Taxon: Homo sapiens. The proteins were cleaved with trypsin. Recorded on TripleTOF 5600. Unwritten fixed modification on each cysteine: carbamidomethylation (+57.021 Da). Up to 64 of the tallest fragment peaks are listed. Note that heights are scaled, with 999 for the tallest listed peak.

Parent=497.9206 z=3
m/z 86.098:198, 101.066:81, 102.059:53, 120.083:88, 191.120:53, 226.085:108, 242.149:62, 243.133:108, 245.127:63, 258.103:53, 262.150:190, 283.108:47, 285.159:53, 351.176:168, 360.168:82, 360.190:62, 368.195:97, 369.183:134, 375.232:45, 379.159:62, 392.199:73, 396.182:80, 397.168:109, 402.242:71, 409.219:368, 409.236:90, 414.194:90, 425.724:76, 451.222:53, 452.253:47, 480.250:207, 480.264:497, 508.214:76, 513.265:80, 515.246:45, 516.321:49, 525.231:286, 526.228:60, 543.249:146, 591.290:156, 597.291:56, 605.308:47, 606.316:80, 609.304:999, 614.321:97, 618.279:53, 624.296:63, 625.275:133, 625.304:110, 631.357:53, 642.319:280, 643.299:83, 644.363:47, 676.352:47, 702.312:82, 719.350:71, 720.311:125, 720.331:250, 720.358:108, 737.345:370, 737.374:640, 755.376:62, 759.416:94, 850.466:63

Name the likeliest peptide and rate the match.
ENGLEVLQEAFSR, confident

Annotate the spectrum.
86.098 (L/I immonium), 120.083 (F immonium), 226.085 (b(2)-H2O+), 242.149 (internal-LQ), 243.133 (internal-LE), 245.127 (y(2)-NH3+), 262.150 (y(2)+), 283.108 (b(3)-H2O+), 369.183 (y(6)++), 392.199 (y(3)-NH3+), 396.182 (b(4)-H2O+), 397.168 (b(4)-NH3+), 409.219 (y(3)+), 414.194 (b(4)+), 425.724 (y(7)++), 480.250 (y(4)+), 515.246 (a(5)+), 525.231 (b(5)-H2O+), 543.249 (b(5)+), 591.290 (y(5)-H2O+), 609.304 (y(5)+), 624.296 (b(6)-H2O+), 625.275 (b(6)-NH3+), 642.319 (b(6)+), 719.350 (y(6)-H2O+), 720.331 (y(6)-NH3+), 737.345 (y(6)+), 737.374 (b(7)-H2O+)

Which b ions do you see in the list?
b4, b5 and b6.

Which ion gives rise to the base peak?
The signal at m/z 609.304 is annotated y(5)+: the last 5 residues (EAFSR), charge 1+.

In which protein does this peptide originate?
DnaJ homolog subfamily C member 13 (DNAJC13, O75165), residues 1443 to 1455.